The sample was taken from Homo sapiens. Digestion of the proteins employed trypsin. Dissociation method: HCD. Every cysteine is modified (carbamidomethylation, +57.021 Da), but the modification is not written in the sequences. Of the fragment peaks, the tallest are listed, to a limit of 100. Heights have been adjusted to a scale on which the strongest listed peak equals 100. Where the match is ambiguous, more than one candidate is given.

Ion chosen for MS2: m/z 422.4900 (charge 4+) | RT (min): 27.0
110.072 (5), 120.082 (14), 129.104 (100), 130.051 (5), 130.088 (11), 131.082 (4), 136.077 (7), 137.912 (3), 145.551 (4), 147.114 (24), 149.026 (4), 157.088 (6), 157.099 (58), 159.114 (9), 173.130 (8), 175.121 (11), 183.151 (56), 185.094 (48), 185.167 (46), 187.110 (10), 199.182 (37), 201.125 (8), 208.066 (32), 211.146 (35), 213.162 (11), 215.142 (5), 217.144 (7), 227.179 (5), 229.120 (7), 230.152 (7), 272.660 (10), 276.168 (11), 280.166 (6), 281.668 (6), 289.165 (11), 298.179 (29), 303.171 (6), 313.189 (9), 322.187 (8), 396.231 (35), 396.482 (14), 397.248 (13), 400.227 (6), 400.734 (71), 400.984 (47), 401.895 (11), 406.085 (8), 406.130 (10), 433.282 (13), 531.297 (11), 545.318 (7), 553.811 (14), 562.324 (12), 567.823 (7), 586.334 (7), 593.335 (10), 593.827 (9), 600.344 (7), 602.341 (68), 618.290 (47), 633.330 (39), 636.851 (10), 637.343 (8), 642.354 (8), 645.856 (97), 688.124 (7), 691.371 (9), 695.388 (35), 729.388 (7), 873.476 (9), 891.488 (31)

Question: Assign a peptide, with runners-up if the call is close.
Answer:
#1 SPLVSPSKSLEEGTKK 99%

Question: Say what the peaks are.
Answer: {"147.114": "y1", "433.282": "y4", "217.144": "y4++", "562.324": "y5", "281.668": "y5++", "691.371": "y6", "891.488": "y8", "553.811": "y10++", "602.341": "y11++", "401.895": "y11+++", "645.856": "y12++", "695.388": "y13++", "400.734": "y15++++", "185.094": "b2", "298.179": "b3", "397.248": "b4", "129.104": "y1-H2O", "130.088": "y1-NH3", "272.660": "y5-H2O++", "873.476": "y8-H2O", "593.335": "y11-H2O++", "593.827": "y11-NH3++", "636.851": "y12-H2O++", "637.343": "y12-NH3++", "280.166": "b3-H2O", "157.099": "a2", "159.114": "internal VS-CO", "173.130": "internal SL-CO", "183.151": "internal PL-CO", "185.167": "internal LV-CO", "187.110": "internal VS", "201.125": "internal SL", "211.146": "internal PL", "213.162": "internal LV", "230.152": "internal TK", "303.171": "internal SKS", "313.189": "internal PSK", "400.227": "internal SPSK", "642.354": "internal PSKSLE", "400.984": "y15++++ 13C"}